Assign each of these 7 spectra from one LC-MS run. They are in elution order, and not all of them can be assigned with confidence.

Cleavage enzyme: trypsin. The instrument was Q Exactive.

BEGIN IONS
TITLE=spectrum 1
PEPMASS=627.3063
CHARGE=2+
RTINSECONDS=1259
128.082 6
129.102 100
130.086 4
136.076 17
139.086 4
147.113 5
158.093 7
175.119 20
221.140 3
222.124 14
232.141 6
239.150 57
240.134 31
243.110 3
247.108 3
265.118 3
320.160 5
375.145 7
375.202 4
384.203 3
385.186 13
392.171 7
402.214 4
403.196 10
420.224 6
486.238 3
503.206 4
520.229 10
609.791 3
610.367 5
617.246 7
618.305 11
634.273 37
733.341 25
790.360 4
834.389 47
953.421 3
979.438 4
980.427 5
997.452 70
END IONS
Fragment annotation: 175.119 = y1 | 232.141 = y2 | 392.171 = y3 | 520.229 = y4 | 634.273 = y5 | 733.341 = y6 | 834.389 = y7 | 997.452 = y8 | 420.224 = b3 | 158.093 = y1-NH3 | 375.145 = y3-NH3 | 503.206 = y4-NH3 | 617.246 = y5-NH3 | 979.438 = y8-H2O | 980.427 = y8-NH3 | 239.150 = b2-H2O | 240.134 = b2-NH3 | 402.214 = b3-H2O | 403.196 = b3-NH3 | 618.305 = parent-H2O^2 | 243.110 = internal NQ | 247.108 = internal YT-H2O | 265.118 = internal YT | 136.076 = imm(Y)
ID: QKYTVNQC[Carbamidomethyl]GR (0.99)
Formula: C51H84N18O17S; Calculated monoisotopic mass: 1252.5983 Da

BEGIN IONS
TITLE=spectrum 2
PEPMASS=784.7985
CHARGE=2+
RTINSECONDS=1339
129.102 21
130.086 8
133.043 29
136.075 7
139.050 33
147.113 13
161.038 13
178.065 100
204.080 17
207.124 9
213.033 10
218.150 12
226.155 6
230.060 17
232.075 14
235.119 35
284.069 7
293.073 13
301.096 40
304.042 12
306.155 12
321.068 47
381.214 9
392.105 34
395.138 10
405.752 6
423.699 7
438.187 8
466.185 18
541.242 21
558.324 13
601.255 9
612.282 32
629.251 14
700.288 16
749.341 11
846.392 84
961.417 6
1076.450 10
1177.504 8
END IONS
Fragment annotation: 147.113 = y1 | 218.150 = y2 | 381.214 = y3 | 541.242 = y4 | 612.282 = y5 | 749.341 = y6 | 846.392 = y7 | 423.699 = y7^2 | 961.417 = y8 | 1076.450 = y9 | 1177.504 = y10 | 321.068 = b2 | 392.105 = b3 | 129.102 = y1-H2O | 130.086 = y1-NH3 | 133.043 = a1 | 293.073 = a2 | 204.080 = internal C[Carbamidomethyl]A-CO | 207.124 = internal PH-CO | 232.075 = internal C[Carbamidomethyl]A | 235.119 = internal PH | 306.155 = internal PHA | 395.138 = internal AC[Carbamidomethyl]Y | 466.185 = internal PHAC[Carbamidomethyl] | 629.251 = internal PHAC[Carbamidomethyl]Y | 700.288 = internal PHAC[Carbamidomethyl]YA | 136.075 = imm(Y)
ID: C[Carbamidomethyl]C[Carbamidomethyl]ATDDPHAC[Carbamidomethyl]YAK (0.99)
Formula: C62H93N19O23S3; Calculated monoisotopic mass: 1567.5854 Da

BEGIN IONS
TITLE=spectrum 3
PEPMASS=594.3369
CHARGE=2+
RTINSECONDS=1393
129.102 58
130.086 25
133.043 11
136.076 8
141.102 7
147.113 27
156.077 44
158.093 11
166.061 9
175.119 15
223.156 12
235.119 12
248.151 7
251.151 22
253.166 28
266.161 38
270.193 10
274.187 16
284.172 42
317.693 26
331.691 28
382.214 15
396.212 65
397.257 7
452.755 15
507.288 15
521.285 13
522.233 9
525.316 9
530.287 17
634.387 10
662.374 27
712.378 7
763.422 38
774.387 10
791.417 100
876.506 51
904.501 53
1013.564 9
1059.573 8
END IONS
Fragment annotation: 147.113 = y1 | 284.172 = y2 | 397.257 = y3 | 270.193 = b2 | 525.316 = b5 | 662.374 = b6 | 331.691 = b6^2 | 791.417 = b7 | 396.212 = b7^2 | 904.501 = b8 | 452.755 = b8^2 | 521.285 = b9^2 | 129.102 = y1-H2O | 130.086 = y1-NH3 | 266.161 = y2-H2O | 253.166 = b2-NH3 | 774.387 = b7-NH3 | 763.422 = a7 | 876.506 = a8 | 223.156 = internal LH-CO | 251.151 = internal LH
ID: IRGPTHELHK (0.99)
Formula: C52H86N18O14; Calculated monoisotopic mass: 1186.6571 Da

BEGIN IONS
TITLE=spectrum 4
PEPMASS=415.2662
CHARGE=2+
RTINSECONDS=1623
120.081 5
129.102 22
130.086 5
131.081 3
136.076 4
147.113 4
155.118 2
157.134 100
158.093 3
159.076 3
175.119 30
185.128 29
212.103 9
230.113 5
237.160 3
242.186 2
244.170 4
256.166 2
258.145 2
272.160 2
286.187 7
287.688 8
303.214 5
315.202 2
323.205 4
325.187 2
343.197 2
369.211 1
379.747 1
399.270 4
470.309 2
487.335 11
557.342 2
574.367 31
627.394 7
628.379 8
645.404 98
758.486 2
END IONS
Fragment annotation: 175.119 = y1 | 303.214 = y2 | 487.335 = y4 | 244.170 = y4^2 | 574.367 = y5 | 287.688 = y5^2 | 645.404 = y6 | 323.205 = y6^2 | 758.486 = y7 | 379.747 = y7^2 | 185.128 = b2 | 256.166 = b3 | 343.197 = b4 | 158.093 = y1-NH3 | 286.187 = y2-NH3 | 399.270 = y3-NH3 | 470.309 = y4-NH3 | 557.342 = y5-NH3 | 627.394 = y6-H2O | 628.379 = y6-NH3 | 325.187 = b4-H2O | 157.134 = a2 | 315.202 = a4 | 131.081 = internal AS-CO | 159.076 = internal AS | 212.103 = internal ASA-H2O | 230.113 = internal ASA | 242.186 = internal LK | 272.160 = internal IAS
ID: AIASALKR (0.99)
Formula: C36H68N12O10; Calculated monoisotopic mass: 828.5181 Da

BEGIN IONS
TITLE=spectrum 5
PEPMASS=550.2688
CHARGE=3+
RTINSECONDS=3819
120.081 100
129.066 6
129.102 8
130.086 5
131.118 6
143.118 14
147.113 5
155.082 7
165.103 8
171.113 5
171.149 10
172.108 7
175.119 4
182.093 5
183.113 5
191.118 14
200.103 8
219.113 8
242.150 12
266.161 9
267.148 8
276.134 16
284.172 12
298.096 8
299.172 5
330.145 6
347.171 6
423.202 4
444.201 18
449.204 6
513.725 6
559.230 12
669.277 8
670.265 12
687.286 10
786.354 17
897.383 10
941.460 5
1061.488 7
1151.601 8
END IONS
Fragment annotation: 147.113 = y1 | 284.172 = y2 | 444.201 = y3 | 559.230 = y4 | 687.286 = y5 | 786.354 = y6 | 1061.488 = y8 | 129.066 = b2 | 242.150 = b3 | 129.102 = y1-H2O | 130.086 = y1-NH3 | 266.161 = y2-H2O | 267.148 = y2-NH3 | 669.277 = y5-H2O | 670.265 = y5-NH3 | 897.383 = y7-NH3 | 143.118 = internal GL-CO | 171.113 = internal GL | 172.108 = internal QA-CO | 191.118 = internal AF-CO | 200.103 = internal QA | 219.113 = internal AF | 276.134 = internal FQ | 298.096 = internal C[Carbamidomethyl]H | 299.172 = internal GLQ | 347.171 = internal QAF | 423.202 = internal FFQ | 120.081 = imm(F)
ID: AGLQAFFQVQDC[Carbamidomethyl]HK (0.99)
Formula: C73H109N21O21S; Calculated monoisotopic mass: 1647.7828 Da

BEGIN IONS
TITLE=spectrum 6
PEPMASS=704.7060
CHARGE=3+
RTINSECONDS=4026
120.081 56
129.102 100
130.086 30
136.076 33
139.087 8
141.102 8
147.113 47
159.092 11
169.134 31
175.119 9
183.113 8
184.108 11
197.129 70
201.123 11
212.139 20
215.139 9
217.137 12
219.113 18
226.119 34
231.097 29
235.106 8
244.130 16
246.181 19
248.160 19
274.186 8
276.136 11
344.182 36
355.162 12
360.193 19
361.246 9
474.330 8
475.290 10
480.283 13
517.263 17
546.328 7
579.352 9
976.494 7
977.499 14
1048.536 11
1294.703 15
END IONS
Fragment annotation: 147.113 = y1 | 246.181 = y2 | 197.129 = y3^2 | 480.283 = y4 | 579.352 = y5 | 1294.703 = y11 | 276.136 = b2 | 129.102 = y1-H2O | 130.086 = y1-NH3 | 212.139 = b2-CH4SO | 355.162 = internal PQE | 120.081 = imm(F)
ID: M[Oxidation]KDAIDKPQEFTIVSFVK (0.90)
Formula: C96H154N22O29S; Calculated monoisotopic mass: 2111.0973 Da

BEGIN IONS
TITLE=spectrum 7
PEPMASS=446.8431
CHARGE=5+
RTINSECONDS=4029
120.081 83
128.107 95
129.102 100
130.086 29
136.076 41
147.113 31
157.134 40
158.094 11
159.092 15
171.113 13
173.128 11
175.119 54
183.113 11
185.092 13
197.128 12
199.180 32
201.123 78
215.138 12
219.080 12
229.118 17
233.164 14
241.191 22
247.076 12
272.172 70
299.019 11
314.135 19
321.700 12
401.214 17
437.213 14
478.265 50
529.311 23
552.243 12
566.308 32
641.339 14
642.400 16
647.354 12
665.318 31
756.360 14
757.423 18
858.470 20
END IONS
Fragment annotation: 175.119 = y1 | 641.339 = y5 | 756.360 = y6 | 158.094 = y1-NH3 | 157.134 = a2
ID: AIEQELHELGLLKDHSLER (0.60); another sequence or form (0.40)